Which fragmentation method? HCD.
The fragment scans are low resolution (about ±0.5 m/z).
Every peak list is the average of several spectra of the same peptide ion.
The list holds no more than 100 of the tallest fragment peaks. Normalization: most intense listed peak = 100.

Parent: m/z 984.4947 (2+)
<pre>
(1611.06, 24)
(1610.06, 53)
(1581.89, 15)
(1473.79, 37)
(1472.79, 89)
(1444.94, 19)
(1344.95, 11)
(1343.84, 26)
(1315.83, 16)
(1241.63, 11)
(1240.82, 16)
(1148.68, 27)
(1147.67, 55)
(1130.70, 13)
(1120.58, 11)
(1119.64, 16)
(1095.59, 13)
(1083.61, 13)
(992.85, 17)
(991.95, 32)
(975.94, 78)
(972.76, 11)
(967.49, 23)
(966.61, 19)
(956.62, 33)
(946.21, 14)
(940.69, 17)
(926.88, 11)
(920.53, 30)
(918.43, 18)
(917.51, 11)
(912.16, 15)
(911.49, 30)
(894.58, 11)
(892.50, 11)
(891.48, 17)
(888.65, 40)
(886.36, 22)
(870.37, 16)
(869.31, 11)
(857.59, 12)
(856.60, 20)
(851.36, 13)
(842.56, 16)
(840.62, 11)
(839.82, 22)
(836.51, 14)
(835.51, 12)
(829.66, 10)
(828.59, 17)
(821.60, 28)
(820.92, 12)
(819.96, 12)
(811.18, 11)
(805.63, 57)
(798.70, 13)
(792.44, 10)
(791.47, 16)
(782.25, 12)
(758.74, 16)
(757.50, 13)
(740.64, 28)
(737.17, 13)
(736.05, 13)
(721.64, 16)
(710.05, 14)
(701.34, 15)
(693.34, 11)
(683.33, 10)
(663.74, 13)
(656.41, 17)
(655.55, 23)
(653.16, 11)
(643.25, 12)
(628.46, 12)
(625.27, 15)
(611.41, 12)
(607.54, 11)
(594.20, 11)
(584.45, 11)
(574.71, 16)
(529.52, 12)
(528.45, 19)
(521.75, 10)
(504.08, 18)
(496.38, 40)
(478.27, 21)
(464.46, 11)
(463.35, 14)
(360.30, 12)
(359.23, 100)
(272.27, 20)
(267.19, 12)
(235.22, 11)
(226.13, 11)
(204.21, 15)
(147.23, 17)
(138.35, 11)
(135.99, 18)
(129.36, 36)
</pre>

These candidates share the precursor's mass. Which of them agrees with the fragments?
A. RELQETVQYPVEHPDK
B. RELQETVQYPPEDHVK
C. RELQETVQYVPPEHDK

Answer: A

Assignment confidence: 0.99
Peaks accounted for: {"y(1)": 147.23, "y(3)": 359.23, "y(4)": 496.38, "y(5)": 625.27, "y(7)": 821.60, "y(12)²⁺": 721.64, "b(6)": 757.50, "b(7)": 856.60, "b(9)": 1147.67, "b(11)": 1343.84, "b(12)": 1472.79, "b(13)": 1610.06, "b(13)²⁺": 805.63, "y(9)-NH3": 1095.59, "b(9)-NH3": 1130.70, "a(1)": 129.36, "a(5)": 628.46, "a(7)": 828.59, "b(8)-H2O or y(8)-H2O": 966.61, "y(8)-NH3 or b(8)-NH3": 967.49, "precursor-H2O²⁺": 975.94, "y(3) iso1": 360.30, "b(7) iso1": 857.59, "b(9) iso1": 1148.68, "b(11) iso1": 1344.95, "b(12) iso1": 1473.79, "b(13) iso1": 1611.06}